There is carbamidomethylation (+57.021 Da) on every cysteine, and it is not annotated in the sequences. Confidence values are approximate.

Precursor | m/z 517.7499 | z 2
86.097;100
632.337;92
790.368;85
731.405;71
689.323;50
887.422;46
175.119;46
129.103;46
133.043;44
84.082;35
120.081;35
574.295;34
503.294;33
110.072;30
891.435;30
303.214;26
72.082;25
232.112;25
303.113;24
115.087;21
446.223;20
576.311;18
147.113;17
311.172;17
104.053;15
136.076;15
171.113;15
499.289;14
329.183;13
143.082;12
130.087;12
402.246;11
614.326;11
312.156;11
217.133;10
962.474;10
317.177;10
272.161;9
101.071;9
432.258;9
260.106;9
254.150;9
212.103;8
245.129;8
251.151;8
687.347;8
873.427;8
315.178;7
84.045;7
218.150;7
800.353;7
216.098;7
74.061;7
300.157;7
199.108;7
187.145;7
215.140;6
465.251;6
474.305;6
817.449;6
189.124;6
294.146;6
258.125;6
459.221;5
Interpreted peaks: {"74.06": "Imm-T", "86.10": "Imm-L/I", "120.08": "Imm-F", "175.12": "y1", "217.13": "a2", "245.13": "b2", "402.25": "y3", "574.30": "y5", "689.32": "y6", "790.37": "y7", "887.42": "y8"}
Assignment: FPTDGDNLR (0.99)
Calculated monoisotopic mass: 1033.4829 Da
Precursor error: +2.3 ppm
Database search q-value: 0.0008

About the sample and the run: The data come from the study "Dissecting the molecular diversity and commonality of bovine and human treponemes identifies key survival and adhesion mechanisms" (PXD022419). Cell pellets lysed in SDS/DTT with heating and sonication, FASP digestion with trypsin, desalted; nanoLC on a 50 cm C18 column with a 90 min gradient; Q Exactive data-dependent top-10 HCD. Sample details: organism: Treponema phagedenis; material: cell pellet. The enzyme used for digestion was trypsin. MS used: Q Exactive.